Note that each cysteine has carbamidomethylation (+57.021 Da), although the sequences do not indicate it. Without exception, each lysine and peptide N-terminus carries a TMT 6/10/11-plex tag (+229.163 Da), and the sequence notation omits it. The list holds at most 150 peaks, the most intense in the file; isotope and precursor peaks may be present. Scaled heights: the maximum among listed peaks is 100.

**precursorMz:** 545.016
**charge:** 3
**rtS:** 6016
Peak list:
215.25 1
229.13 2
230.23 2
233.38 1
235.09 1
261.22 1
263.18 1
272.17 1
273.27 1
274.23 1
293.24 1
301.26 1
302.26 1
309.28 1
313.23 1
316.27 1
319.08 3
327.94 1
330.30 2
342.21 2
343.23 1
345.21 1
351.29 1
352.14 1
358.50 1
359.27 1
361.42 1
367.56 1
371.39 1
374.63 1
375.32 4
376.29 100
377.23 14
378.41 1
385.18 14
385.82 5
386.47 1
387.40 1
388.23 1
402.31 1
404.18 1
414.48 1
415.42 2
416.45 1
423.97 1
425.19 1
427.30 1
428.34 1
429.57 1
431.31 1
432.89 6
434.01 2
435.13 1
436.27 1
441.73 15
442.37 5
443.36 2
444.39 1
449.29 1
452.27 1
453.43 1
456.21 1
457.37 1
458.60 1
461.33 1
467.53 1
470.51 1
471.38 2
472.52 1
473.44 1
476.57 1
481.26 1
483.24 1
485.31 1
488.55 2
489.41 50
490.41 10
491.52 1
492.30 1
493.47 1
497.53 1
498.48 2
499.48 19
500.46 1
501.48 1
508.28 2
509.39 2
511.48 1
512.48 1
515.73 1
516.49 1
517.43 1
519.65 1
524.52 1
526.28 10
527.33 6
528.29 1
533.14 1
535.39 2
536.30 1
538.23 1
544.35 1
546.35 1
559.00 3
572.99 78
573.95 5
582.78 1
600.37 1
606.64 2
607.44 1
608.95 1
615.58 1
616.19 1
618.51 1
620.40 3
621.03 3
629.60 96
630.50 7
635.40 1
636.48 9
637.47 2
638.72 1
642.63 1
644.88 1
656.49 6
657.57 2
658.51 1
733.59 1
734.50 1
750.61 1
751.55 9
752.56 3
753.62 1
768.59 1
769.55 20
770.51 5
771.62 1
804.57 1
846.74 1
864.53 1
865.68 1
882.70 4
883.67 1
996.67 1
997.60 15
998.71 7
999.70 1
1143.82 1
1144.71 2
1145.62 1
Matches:
- ALELILDFLK [0.99]
Mods: only the fixed ones
Formula: C73[13C]8H135N13[15N]2O19
Matched intensity: 77%
Observed mass: 1632.026 Da
Labelled peaks:
376.29,y1+
377.23,y1+ iso1
385.18,b5++
441.73,b6++
471.38,y2-H2O+
472.52,y2-H2O+ iso1
489.41,y2+
490.41,y2+ iso1
499.48,b7++
572.99,b8++
620.40,b9-H2O++
629.60,b9++
636.48,y3+
637.47,y3+ iso1
656.49,b4+
657.57,b4+ iso1
751.55,y4+
752.56,y4+ iso1
769.55,b5+
770.51,b5+ iso1
882.70,b6+
883.67,b6+ iso1
997.60,b7+
998.71,b7+ iso1

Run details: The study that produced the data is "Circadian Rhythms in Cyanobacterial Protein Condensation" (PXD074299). The sample comes from Synechococcus elongatus PCC 7942 = FACHB-805. Recorded for this sample: strain: PCC 7942; time: dusk; extract: insoluble pellet fraction. Protein digestion was performed with trypsin. The measurements used Orbitrap Fusion Lumos as the mass spectrometer and CID for fragmentation. Fragment masses are of low resolution, good to about 0.5 m/z.